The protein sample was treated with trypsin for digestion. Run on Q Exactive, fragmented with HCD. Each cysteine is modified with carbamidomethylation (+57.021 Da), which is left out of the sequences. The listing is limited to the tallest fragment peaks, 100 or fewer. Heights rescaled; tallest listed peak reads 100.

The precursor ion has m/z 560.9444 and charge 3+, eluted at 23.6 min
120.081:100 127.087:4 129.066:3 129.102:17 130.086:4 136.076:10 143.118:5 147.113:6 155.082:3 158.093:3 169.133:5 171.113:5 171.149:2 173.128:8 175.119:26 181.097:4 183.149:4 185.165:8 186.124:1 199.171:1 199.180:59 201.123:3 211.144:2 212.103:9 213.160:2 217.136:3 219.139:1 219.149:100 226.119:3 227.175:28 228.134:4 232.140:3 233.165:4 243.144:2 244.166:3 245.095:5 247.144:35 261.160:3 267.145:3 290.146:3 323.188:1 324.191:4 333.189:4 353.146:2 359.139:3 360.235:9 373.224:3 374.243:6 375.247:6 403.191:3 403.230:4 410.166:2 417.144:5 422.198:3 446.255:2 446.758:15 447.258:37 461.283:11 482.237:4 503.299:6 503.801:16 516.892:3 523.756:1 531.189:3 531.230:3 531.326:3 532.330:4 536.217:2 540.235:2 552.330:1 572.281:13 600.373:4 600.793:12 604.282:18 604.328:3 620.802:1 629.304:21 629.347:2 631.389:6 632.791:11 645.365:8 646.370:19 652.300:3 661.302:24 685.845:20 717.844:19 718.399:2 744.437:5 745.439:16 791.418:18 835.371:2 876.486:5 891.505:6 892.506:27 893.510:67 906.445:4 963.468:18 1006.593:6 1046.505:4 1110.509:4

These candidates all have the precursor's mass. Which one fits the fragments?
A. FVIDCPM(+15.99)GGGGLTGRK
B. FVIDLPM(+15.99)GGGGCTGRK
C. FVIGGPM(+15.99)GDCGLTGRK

Candidate C.

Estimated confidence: confident
Fragment matches:
120.08,imm(F)
129.10,y1-H2O
130.09,y1-NH3
147.11,y1
212.10,int(GGP)
219.15,a2
228.13,int(IGG)
247.14,b2
359.14,int(GGPM(+15.99))
417.14,int(PM(+15.99)GD)
461.28,y4
482.24,y9^2+
572.28,y11-CH4SO^2+
600.79,y12-CH4SO^2+
604.28,y11^2+
629.30,y13-CH4SO^2+
631.39,y6
632.79,y12^2+
652.30,y13-H2O^2+
661.30,y13^2+
685.85,y14-CH4SO^2+
717.84,y14^2+
791.42,y7
906.45,y8
963.47,y9
1046.51,y10-CH4SO
1110.51,y10